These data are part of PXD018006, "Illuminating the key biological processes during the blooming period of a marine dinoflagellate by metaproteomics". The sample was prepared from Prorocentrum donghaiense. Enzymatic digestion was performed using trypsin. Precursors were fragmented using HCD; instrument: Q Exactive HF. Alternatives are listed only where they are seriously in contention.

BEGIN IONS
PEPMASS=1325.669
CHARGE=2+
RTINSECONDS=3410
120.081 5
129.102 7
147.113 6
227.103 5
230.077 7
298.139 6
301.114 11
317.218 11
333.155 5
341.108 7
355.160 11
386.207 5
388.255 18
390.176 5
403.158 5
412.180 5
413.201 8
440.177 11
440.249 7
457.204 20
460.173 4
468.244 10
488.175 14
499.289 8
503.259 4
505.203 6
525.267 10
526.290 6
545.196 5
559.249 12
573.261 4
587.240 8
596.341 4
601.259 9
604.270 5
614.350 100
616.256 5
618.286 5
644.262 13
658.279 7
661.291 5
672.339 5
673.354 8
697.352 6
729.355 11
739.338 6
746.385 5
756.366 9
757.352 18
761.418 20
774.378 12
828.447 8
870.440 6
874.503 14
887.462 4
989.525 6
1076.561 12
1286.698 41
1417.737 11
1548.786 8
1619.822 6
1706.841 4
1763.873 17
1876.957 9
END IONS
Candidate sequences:
1. GVDNAFGIIGSAMMPISDLFPEAGIK - very strong, 99%
Mods: none
Molecular formula: C119H188N28O36S2
Calculated mass: 2649.3182 Da
Share of listed intensity explained: 77%
Bond coverage: 18 of 25
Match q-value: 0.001
From protein: sulfoacetaldehyde acetyltransferase (PCOR1329_LOCUS12455, A0ABN9QJ84)
Location: 11-36
Neutral mass: 2649.323 Da
Order not fixed by the main ion series: G1-A5, P15-I16, P21-E22, G24-I25
Labelled peaks: 614.350 -> y6, 1286.698 -> y12, 761.418 -> y7, 457.204 -> b5, 388.255 -> y4, 757.352 -> b8-NH3, 1763.873 -> y17, 874.503 -> y8, 644.262 -> b7-NH3, 1076.561 -> y10, 774.378 -> b8, 440.177 -> b5-NH3, 317.218 -> y3, 355.160 -> int PEAG, 301.114 -> int DNA, 1417.737 -> y13, 468.244 -> int PEAGI, 1876.957 -> y18, 756.366 -> b8-H2O, 1548.786 -> y14, 499.289 -> y5-H2O, 673.354 -> int PISDLF, 587.240 -> b6-NH3, 413.201 -> int PISD, 230.077 -> int DN, 129.102 -> a2, 147.113 -> y1, 989.525 -> y9, 298.139 -> int PEA, 526.290 -> int PISDL, 1619.822 -> y15, 870.440 -> b9-NH3, 120.081 -> imm F, 604.270 -> b6, 746.385 -> a8, 227.103 -> int PE, 390.176 -> int NAFG, 661.291 -> b7, 333.155 -> int NAF, 1706.841 -> y16, 887.462 -> b9, 596.341 -> y6-H2O